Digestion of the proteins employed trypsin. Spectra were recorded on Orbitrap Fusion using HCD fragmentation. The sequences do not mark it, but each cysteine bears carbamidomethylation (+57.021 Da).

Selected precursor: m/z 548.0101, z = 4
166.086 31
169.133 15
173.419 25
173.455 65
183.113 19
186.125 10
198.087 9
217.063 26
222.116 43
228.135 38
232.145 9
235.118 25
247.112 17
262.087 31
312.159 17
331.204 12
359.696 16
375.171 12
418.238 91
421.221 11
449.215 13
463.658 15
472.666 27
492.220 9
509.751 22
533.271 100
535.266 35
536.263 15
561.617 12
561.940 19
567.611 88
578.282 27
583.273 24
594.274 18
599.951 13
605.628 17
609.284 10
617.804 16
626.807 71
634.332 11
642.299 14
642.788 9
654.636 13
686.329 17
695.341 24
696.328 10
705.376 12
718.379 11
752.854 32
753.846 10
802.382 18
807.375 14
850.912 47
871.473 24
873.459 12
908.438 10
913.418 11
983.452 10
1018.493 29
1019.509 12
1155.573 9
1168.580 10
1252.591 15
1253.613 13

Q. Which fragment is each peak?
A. y(5) (533.271), y(4) (418.238), y(17) 3+ (567.611), y(13) 2+ (626.807), y(17) 2+ (850.912), b(3) (228.135), y(16) 3+ (535.266), y(15) 2+ (752.854), M[+15.9949]N internal (262.087), y(11) (1018.493), y(12) 2+ (578.282), HP internal (235.118), y(14) 2+ (695.341), y(11) 2+ (509.751), y(16) 2+ (802.382), y(14)-H2O 2+ (686.329), y(18) 3+ (605.628), PVD internal (312.159), VM[+15.9949] internal (247.112), y(13)-H2O 2+ (617.804), y(7) 2+ (359.696), y(13) (1252.591), PVDH internal (449.215), y(19) 3+ (654.636), b(4) (375.171), y(3) (331.204), y(7) (718.379), GK internal (186.125), y(12) (1155.573), y(2) (232.145)

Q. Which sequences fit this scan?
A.
1) GAVM[+15.9949]NPVDHPHGGGEGKN[+0.9840]SVGR | 99%

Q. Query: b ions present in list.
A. b3 and b4.

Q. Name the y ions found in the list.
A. y2, y3, y4, y5, y7, y11, y12, y13, y14, y15, y16, y17, y18 and y19.